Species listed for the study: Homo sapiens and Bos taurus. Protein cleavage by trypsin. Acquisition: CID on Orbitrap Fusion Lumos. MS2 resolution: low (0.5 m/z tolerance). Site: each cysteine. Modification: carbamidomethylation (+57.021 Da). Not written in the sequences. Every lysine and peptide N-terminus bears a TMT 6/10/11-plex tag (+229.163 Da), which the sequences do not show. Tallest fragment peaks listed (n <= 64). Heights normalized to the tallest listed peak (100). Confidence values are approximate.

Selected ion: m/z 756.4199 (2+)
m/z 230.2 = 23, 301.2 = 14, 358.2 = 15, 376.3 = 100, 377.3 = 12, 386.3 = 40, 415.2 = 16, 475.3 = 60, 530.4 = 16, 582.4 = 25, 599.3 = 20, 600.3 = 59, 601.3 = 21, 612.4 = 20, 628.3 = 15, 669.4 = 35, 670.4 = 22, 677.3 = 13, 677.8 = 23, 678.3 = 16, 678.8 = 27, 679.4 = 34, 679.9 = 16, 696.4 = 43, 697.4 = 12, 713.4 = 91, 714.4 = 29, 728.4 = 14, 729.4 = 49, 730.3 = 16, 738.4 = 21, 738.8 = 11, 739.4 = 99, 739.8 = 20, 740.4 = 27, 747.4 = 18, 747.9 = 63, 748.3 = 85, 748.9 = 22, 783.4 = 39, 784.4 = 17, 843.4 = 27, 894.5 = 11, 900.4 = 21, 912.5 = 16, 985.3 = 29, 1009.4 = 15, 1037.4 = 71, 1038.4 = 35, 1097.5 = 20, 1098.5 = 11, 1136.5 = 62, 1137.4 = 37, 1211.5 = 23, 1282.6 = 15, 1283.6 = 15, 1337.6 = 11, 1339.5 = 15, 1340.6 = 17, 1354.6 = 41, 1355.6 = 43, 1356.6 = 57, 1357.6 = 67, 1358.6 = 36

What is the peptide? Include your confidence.
ANGQENGHVK
Confidence: 99%

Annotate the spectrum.
301.2  b_1
358.2  y_1-H2O
376.3  y_1
377.3  y_1 M+1
415.2  b_2
475.3  y_2
582.4  b_4-H2O
600.3  b_4
601.3  b_4 M+1
612.4  y_3
669.4  y_4
729.4  b_5
730.3  b_5 M+1
747.9  p-H2O²⁺
748.3  p-NH3²⁺
783.4  y_5
784.4  y_5 M+1
843.4  b_6
894.5  y_6-H2O
900.4  b_7
912.5  y_6
1009.4  a_8
1037.4  b_8
1038.4  b_8 M+1
1097.5  y_8
1098.5  y_8 M+1
1136.5  b_9
1137.4  b_9 M+1
1211.5  y_9

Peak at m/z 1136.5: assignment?
m/z 1136.5 is assigned as b_9, that is, the first 9 residues (ANGQENGHV), charge 1+.

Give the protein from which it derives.
Myristoylated alanine-rich C-kinase substrate (MARCKS, P29966, Homo sapiens), residues 31 to 40; number of other genes with the same peptide: 2.

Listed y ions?
y1, y2, y3, y4, y5, y6, y8 and y9.